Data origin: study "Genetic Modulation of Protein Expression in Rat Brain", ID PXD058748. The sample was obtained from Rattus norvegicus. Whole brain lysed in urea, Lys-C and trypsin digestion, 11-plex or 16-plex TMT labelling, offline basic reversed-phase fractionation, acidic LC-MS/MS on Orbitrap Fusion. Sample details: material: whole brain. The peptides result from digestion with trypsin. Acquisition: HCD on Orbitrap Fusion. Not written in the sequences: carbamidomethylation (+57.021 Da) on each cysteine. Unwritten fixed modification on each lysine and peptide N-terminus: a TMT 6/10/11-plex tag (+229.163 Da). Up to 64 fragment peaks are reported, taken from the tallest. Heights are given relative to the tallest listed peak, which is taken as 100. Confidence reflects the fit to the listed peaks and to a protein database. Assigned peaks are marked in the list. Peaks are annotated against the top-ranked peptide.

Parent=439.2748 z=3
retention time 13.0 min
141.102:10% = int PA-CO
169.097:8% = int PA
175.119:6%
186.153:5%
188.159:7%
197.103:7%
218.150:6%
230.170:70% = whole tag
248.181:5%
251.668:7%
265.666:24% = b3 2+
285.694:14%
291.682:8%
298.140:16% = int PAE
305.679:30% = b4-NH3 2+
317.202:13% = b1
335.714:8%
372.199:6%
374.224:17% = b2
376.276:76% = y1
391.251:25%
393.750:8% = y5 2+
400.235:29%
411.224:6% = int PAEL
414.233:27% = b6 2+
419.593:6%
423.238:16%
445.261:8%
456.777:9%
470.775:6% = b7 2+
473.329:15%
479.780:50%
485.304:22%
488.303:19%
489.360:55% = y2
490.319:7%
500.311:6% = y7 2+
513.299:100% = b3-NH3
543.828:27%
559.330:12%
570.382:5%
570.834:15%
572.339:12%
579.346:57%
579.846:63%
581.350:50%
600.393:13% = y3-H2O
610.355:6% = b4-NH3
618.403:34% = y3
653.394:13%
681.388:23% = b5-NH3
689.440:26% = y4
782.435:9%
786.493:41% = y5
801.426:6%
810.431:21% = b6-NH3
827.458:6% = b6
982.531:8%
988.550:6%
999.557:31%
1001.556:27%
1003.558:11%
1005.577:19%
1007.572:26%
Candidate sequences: {"SGRPAELK": "very strong"}
Elemental formula: C52[13C]8H104N14[15N]2O16 | Precursor mass error: +0.0 ppm | Precursor neutral mass: 1314.803 Da | Stretches of unproven order: none